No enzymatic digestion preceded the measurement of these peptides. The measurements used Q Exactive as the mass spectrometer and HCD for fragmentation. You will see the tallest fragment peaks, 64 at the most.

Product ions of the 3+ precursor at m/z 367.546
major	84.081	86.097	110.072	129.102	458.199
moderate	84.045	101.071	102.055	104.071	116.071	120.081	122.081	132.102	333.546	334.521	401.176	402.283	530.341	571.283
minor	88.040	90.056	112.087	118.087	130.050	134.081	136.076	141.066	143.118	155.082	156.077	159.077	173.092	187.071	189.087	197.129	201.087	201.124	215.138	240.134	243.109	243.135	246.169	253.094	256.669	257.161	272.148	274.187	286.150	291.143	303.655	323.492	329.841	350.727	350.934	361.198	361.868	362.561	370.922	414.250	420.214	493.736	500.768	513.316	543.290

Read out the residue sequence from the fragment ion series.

The uncharged mass of the precursor at m/z 367.546 (3+) is 1099.616 Da.

y series, read from the C-terminus, starting from water plus a proton (19.018):
y1 118.087: +99.069 = V
y2 274.187: +156.100 = R
y3 402.283: +128.096 = K
y4 530.341: +128.058 = Q
From the final y ion to the whole peptide (MH+): 570.28 = residues left unassigned

The b-ion series, read from the N-terminus, with a start of 1.007 (one proton):
b2 286.150: +285.143 = maybe E + R, or V + W; order not shown
b3 401.176: +115.026 = D
b4 458.199: +57.023 = G
b5 571.283: +113.084 = L/I

The steps fix [285.143 Da]DGLQKRV, where a mass stands for residues that they leave open. I and L are not distinguished.

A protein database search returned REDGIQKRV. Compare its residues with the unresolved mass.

RE weighs 285.144, for the gap of 285.143.
The peptide's calculated mass is 1099.610 Da.

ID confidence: 99%
What each peak is: 118.087 = y1, 274.187 = y2, 402.283 = y3, 530.341 = y4, 350.727 = y6++, 286.150 = b2, 401.176 = b3, 458.199 = b4, 571.283 = b5, 257.161 = y2-NH3, 513.316 = y4-NH3, 543.290 = a5, 361.868 = precursor-NH3+++, 84.045 = immonium E-H2O, 84.081 = immonium K-NH3, 86.097 = immonium L/I, 88.040 = immonium D, 101.071 = immonium Q, 102.055 = immonium E, 112.087 = immonium R-NH3